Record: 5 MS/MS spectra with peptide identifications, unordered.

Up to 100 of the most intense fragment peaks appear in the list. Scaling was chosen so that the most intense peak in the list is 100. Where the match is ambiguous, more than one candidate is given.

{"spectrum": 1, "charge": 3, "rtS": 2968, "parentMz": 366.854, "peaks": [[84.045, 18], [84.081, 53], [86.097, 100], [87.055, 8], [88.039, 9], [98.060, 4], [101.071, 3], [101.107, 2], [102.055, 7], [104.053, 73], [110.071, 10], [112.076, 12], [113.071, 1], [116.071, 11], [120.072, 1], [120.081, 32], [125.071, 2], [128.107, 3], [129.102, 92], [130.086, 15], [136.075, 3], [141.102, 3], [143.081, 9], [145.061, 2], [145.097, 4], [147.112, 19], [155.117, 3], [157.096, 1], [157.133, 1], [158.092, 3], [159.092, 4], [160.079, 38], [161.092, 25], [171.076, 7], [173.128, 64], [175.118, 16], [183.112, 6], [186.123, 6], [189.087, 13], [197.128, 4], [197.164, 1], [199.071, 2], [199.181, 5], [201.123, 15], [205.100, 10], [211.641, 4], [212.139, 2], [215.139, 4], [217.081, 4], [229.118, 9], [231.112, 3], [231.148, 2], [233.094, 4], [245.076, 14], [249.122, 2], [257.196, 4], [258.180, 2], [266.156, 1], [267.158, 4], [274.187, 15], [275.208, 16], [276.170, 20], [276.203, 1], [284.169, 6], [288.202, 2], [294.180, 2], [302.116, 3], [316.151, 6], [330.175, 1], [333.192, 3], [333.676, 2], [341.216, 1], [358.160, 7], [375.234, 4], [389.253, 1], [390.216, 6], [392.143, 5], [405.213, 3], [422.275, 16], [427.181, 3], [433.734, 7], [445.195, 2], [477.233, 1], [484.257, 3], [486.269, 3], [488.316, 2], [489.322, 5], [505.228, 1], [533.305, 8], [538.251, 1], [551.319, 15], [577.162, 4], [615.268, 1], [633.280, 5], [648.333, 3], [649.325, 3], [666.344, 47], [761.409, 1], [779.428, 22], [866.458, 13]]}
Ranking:
#1 MTSLDEFKK - 99%
Mods: none
Calculated mass: 1097.5427 Da
Bonds covered: 8 of 8
Organism: Mytilus edulis
Fragment assignments: 84.05 immonium E-H2O, 84.08 immonium K-NH3, 86.10 immonium L/I, 88.04 immonium D, 101.11 immonium K, 102.06 immonium E, 104.05 immonium M, 120.08 immonium F, 129.10 y1-H2O, 130.09 y1-NH3, 147.11 y1, 161.09 int(TS-CO), 171.08 int(TS-H2O), 173.13 int(SL-CO), 183.11 int(SL-H2O), 189.09 int(TS), 201.12 int(SL), 205.10 a2, 211.64 y3++, 217.08 int(DE-CO), 229.12 int(LD), 233.09 b2, 245.08 int(DE), 257.20 y2-H2O, 258.18 y2-NH3, 267.16 y4-H2O++, 275.21 y2, 276.17 int(FK), 302.12 b3-H2O, 316.15 int(SLD), 333.68 y5++, 358.16 int(LDE), 390.22 y6++, 392.14 int(DEF), 405.21 int(EFK), 422.28 y3, 433.73 y7++, 445.20 int(SLDE), 484.26 y8++, 505.23 int(LDEF), 533.31 y4-H2O, 551.32 y4, 648.33 y5-H2O, 666.34 y5, 779.43 y6, 866.46 y7

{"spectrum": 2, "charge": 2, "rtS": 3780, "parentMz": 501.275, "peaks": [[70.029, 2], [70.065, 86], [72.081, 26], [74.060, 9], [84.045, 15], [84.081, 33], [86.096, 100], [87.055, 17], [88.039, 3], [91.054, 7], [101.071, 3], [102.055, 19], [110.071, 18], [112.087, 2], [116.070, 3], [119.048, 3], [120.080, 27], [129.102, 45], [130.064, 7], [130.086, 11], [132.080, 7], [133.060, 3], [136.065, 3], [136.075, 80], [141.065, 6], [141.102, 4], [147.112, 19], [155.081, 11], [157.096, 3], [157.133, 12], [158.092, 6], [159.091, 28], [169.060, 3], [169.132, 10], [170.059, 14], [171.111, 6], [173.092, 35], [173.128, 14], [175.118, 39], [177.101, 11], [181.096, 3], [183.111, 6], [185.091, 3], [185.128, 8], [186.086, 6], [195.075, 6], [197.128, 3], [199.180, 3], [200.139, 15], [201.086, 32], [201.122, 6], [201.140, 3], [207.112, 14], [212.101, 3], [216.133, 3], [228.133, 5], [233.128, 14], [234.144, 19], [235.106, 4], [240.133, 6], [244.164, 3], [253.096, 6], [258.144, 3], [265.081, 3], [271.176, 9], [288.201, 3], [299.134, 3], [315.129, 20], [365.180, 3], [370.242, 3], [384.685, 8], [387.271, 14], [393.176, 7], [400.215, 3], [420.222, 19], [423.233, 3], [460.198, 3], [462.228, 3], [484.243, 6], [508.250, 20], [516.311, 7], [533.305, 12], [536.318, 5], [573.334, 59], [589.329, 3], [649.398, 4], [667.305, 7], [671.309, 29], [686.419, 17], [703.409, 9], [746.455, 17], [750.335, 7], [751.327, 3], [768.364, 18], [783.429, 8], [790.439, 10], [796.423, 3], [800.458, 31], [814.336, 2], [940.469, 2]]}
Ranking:
#1 AENLGEVLR at M+1 - 90%
Mods: none
Calculated mass: 999.5349 Da
Bonds covered: 7 of 8
Fragment assignments: 72.08 immonium V, 84.05 immonium E-H2O, 86.10 immonium L/I, 87.06 immonium N, 102.06 immonium E, 112.09 immonium R-NH3, 158.09 y1-NH3, 173.09 a2, 175.12 y1, 201.09 b2, 271.18 y2-NH3, 288.20 y2, 315.13 b3, 370.24 y3-NH3, 387.27 y3, 516.31 y4, 573.33 y5, 686.42 y6, 783.43 y7-NH3, 800.46 y7
Probably co-isolated: NPSGIIWSK, charge 2, m/z 501.27; its peaks: 147.11 y1, 212.10 b2, 234.14 y2, 299.13 b3, 420.22 y3, 533.31 y4, 703.41 y6, 790.44 y7

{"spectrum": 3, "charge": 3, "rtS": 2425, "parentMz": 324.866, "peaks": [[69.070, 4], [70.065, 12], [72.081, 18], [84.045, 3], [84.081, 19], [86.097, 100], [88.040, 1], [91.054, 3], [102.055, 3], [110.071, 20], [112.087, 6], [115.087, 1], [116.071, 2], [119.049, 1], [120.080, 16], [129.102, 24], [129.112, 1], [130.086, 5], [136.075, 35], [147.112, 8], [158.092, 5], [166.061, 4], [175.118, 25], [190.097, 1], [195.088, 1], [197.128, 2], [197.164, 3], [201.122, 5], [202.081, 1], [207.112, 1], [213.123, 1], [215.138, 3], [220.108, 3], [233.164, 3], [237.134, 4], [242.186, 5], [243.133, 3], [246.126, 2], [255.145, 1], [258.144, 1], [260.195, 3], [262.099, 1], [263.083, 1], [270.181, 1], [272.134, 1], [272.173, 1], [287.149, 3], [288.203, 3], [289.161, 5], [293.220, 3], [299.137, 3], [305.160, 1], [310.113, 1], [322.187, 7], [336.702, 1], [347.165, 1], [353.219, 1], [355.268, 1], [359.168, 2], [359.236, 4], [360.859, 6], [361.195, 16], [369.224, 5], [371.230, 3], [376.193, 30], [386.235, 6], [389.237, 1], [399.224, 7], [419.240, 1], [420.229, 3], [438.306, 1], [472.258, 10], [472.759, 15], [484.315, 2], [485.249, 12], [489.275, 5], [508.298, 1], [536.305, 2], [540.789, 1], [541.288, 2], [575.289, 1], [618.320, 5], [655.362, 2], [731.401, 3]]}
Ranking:
#1 LKIEISNR - 99%
Mods: none
Calculated mass: 971.5764 Da
Bonds covered: 6 of 7
Organism: Mytilus edulis
Fragment assignments: 84.05 immonium E-H2O, 84.08 immonium K-NH3, 86.10 immonium L/I, 102.06 immonium E, 112.09 immonium R-NH3, 129.11 immonium R, 158.09 y1-NH3, 175.12 y1, 242.19 b2, 272.13 y2-NH3, 289.16 y2, 353.22 int(KIE-H2O), 355.27 b3, 359.17 y3-NH3, 371.23 int(KIE), 376.19 y3, 484.32 b4, 489.28 y4, 618.32 y5, 731.40 y6

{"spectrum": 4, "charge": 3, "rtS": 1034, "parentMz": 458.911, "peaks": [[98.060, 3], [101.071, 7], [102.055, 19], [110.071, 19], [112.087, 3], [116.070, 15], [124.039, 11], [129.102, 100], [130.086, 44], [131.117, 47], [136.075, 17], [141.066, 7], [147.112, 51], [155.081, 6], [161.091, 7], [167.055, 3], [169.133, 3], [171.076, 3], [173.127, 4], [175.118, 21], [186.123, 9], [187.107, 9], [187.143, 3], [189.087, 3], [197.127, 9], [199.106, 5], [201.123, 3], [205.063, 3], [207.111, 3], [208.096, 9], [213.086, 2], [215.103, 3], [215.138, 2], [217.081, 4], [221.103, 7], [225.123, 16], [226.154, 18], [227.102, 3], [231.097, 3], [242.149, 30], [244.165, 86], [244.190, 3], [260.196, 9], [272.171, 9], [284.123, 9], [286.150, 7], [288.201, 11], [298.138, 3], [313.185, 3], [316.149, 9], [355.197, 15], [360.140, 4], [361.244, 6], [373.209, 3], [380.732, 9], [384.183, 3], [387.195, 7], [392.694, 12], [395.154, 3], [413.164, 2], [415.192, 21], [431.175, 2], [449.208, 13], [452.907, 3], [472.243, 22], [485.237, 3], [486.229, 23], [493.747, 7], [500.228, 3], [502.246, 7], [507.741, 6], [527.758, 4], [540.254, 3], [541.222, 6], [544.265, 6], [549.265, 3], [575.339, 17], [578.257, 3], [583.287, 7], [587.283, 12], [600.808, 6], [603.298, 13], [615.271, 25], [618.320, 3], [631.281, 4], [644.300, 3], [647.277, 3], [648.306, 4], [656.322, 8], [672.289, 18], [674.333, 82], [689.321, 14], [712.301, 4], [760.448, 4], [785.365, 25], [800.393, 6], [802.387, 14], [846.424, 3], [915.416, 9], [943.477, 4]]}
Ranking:
#1 REEAEGKDVTLK - 99%
Mods: none
Calculated mass: 1373.7151 Da
Bonds covered: 10 of 11
Organism: Mytilus edulis
Fragment assignments: 102.06 immonium E, 112.09 immonium R-NH3, 129.10 y1-H2O, 130.09 y1-NH3, 147.11 y1, 260.20 y2, 286.15 b2, 298.14 int(DVT-H2O), 316.15 int(DVT), 361.24 y3, 380.73 y7++, 387.20 a3, 415.19 b3, 449.21 b8-H2O++, 452.91 prec-H2O+++, 486.23 b4, 507.74 b9++, 549.27 b10-H2O++, 575.34 y5, 600.81 y11-H2O++, 615.27 b5, 644.30 a6, 672.29 b6, 760.45 y7, 800.39 b7, 915.42 b8
Probably co-isolated: LQATEEPK, charge 2, m/z 458.24; its peaks: 242.15 b2, 244.17 y2, 313.19 b3, 373.21 y3, 502.25 y4, 603.30 y5, 674.33 y6, 802.39 y7

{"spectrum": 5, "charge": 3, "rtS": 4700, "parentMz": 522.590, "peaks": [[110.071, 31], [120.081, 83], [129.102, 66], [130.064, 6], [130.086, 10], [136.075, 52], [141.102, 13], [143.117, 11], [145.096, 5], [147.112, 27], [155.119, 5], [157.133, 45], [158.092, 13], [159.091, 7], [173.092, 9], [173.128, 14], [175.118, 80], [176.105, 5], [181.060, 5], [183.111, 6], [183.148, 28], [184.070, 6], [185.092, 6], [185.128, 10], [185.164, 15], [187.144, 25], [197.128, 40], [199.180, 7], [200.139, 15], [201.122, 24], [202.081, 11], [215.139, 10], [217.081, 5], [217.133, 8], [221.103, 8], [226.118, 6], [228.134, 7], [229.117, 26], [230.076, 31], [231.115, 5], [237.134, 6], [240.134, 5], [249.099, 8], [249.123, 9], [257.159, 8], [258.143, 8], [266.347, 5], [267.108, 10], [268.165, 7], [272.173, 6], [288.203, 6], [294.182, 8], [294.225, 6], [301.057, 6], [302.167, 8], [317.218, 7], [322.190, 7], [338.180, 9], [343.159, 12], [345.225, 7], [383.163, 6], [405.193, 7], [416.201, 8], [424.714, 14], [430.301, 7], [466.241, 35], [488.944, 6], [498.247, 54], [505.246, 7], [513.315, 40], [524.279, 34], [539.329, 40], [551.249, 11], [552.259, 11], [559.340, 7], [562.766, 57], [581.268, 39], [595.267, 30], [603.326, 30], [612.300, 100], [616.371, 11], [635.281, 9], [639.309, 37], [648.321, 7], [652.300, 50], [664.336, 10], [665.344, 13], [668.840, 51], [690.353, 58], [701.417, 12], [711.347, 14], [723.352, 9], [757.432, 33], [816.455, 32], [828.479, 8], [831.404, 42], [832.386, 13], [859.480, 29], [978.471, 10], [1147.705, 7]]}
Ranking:
#1 NDLVEFPRPC[Carbamidomethyl]YR - 99%
Mods: carbamidomethylation on C10
Calculated mass: 1564.7456 Da
Bonds covered: 8 of 11
Organism: Mytilus edulis
Fragment assignments: 120.08 immonium F, 136.08 immonium Y, 158.09 y1-NH3, 175.12 y1, 202.08 a2, 230.08 b2, 338.18 y2, 343.16 b3, 416.20 y6-NH3++, 424.71 y6++, 498.25 y7++, 562.77 y8++, 595.27 y4, 612.30 y9++, 668.84 y10++, 831.40 y6-NH3, 978.47 y7-NH3

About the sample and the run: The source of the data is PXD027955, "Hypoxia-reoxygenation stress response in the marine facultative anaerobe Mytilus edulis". The sample is from Mytilus edulis. Digestion enzyme: trypsin. Source instrument: Q Exactive.